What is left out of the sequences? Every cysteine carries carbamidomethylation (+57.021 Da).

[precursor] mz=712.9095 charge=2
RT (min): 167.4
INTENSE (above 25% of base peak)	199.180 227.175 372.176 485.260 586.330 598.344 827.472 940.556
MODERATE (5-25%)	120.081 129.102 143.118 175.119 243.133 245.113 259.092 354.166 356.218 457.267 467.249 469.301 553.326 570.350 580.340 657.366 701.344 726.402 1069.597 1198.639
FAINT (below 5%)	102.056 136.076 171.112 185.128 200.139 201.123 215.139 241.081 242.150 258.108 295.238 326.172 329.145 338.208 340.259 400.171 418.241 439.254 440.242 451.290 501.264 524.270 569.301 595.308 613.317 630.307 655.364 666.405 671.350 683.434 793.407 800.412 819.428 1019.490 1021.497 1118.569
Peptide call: LLEEILGAPAGSVR - confident, 99%
Elemental formula: C63H109N17O20
Theoretical neutral mass: 1423.8035 Da
Precursor error: +0.7 ppm
Explained intensity: 78%
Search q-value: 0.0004
Interpreted peaks: 102.06: immonium E; 143.12: internal LG-CO; 171.11: internal LG; 175.12: y1; 199.18: a2; 215.14: internal LE-CO; 227.18: b2; 241.08: internal EE-H2O; 242.15: internal LGA; 243.13: internal LE; 259.09: internal EE; 338.21: b3-H2O; 354.17: internal LEE-H2O; 356.22: b3; 372.18: internal LEE; 418.24: y4; 457.27: a4; 467.25: b4-H2O; 485.26: b4; 569.30: y6-NH3; 570.35: a5; 586.33: y6; 598.34: b5; 657.37: y7; 827.47: y9; 940.56: y10; 1069.60: y11; 1198.64: y12

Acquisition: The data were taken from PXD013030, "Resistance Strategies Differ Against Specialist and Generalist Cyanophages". Sample conditions: organism: Synechococcus; treatment: cyanophage infection. The sample was digested using trypsin. Instrument: Q Exactive (fragmentation by HCD).